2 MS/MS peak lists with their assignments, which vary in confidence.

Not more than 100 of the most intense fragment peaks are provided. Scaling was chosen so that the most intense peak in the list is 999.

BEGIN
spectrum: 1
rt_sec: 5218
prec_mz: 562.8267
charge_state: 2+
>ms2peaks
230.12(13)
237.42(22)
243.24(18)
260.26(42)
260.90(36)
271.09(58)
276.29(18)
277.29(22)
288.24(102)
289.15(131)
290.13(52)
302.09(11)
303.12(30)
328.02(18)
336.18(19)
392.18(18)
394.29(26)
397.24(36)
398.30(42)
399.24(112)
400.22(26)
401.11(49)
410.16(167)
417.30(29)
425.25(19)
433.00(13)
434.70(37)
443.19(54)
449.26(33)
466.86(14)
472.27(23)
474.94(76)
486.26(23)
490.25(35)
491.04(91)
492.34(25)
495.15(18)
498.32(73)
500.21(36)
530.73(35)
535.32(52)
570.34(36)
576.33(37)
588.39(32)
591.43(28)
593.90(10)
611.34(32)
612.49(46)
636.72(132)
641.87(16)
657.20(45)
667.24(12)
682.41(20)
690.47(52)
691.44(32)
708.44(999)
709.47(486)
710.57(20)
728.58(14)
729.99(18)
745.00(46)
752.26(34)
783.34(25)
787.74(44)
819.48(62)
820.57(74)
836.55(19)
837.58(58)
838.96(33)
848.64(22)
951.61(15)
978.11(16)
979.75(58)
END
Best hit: (fo)-LFQPLTHLK
Estimated probability: 0.75
Precursor neutral mass: 1123.639 Da
Identified fragments: y2+ = 260.26; b2-H2O+ = 271.09; b2+ = 289.15; y3+ = 397.24; b3-H2O+ = 399.24; y7-H2O++ or y7-NH3++ = 410.16; b3+ = 417.30; y4+ = 498.32; y5+ = 611.34; y6-H2O+ = 690.47; y6+ = 708.44; y6+ 13C = 709.47; y7-NH3+ = 819.48

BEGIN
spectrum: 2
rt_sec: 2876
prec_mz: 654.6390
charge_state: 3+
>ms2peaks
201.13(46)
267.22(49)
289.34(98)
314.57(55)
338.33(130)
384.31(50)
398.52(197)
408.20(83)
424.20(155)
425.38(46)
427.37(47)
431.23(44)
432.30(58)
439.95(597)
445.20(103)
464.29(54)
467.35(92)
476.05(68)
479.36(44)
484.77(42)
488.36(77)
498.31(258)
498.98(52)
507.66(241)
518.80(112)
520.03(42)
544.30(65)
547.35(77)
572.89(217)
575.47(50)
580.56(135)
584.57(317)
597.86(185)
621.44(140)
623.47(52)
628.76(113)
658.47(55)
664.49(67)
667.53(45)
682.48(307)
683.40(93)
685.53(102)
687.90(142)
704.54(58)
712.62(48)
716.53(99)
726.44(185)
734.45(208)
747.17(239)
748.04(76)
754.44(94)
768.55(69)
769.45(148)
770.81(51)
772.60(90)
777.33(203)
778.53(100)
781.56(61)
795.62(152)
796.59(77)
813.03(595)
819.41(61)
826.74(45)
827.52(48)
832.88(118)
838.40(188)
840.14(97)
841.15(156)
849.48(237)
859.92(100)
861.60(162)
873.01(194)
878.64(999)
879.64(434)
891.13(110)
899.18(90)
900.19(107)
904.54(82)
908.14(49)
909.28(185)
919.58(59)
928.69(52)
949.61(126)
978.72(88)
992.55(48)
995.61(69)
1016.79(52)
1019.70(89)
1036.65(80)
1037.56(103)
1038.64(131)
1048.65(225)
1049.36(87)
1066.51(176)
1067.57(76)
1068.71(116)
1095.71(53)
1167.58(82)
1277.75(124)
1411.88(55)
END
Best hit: (fo)-HTASAWLMSAPNSGPHNR
Estimated probability: 0.80
Precursor neutral mass: 1960.895 Da
Identified fragments: b2+ = 267.22; y2+ = 289.34; b3+ = 338.33; b7++ = 398.52; y8++ = 439.95; y10++ = 518.80; y5+ = 580.56; y11++ = 584.57; b6-H2O+ = 664.49; y6+ = 667.53; b6+ = 682.48; b6+ 13C = 683.40; y7+ = 781.56; b7+ = 795.62; b7+ 13C = 796.59; y15++ = 813.03; y8-NH3+ = 861.60; y8+ = 878.64; y8+ 13C = 879.64; y17++ = 899.18; y9+ = 949.61; b9-H2O+ = 995.61; y10+ = 1036.65; y11+ = 1167.58; b12-H2O+ = 1277.75

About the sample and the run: The sample was prepared from Homo sapiens. Plasma proteomics of human participants challenged with wild-type toxigenic or toxin-negative Salmonella Typhi, compared with uninfected baseline samples. The study asks which host proteins are released in response to typhoid toxin during bacteraemia. Plasma immunodepleted of 14 abundant proteins (MARS-14), acetone precipitated, S-Trap trypsin digestion; nanoLC (125 min gradient, C18) on Orbitrap Elite, label-free quantification with MaxQuant. Sample conditions: material: blood plasma, immunodepleted of 14 abundant proteins. Cleavage enzyme: trypsin. Acquired on LTQ Orbitrap Elite with CID. Fragment masses are of low resolution, good to about 0.5 m/z.